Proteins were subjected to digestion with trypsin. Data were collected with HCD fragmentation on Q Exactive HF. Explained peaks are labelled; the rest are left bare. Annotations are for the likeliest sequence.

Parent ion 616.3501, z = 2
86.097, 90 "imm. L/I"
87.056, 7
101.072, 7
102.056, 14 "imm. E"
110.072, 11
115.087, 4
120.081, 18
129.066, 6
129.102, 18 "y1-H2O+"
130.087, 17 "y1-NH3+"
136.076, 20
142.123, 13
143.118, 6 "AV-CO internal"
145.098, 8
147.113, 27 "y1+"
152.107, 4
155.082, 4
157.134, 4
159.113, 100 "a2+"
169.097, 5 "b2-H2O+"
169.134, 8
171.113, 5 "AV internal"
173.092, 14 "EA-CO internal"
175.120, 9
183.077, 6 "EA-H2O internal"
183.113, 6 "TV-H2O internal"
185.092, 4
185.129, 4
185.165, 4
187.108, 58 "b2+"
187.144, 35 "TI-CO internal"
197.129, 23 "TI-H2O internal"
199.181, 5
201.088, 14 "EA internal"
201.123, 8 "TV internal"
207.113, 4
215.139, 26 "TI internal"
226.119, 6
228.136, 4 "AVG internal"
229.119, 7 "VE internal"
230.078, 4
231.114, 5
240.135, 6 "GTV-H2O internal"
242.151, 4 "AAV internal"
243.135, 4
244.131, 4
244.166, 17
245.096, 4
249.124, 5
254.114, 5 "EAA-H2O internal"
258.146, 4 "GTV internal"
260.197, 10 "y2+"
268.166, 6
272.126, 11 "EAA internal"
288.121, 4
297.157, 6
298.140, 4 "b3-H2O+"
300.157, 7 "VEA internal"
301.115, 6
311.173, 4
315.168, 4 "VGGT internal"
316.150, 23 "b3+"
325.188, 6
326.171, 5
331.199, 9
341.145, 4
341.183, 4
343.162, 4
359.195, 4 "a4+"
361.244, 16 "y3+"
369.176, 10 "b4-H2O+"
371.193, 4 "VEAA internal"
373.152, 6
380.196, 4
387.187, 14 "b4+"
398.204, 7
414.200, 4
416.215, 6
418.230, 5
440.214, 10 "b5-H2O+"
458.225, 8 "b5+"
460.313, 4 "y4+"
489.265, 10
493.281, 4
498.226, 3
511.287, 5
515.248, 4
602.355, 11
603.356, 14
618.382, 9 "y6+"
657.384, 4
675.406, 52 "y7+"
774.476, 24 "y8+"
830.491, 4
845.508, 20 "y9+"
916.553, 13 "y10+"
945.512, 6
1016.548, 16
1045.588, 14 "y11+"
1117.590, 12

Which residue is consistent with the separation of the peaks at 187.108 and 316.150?
Observed 129.042, residue mass 129.043, matched to glutamate (E).

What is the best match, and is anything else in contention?
#1 SVEAAVGGTVTIK, very strong, 99%

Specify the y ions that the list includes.
y1, y2, y3, y4, y6, y7, y8, y9, y10 and y11.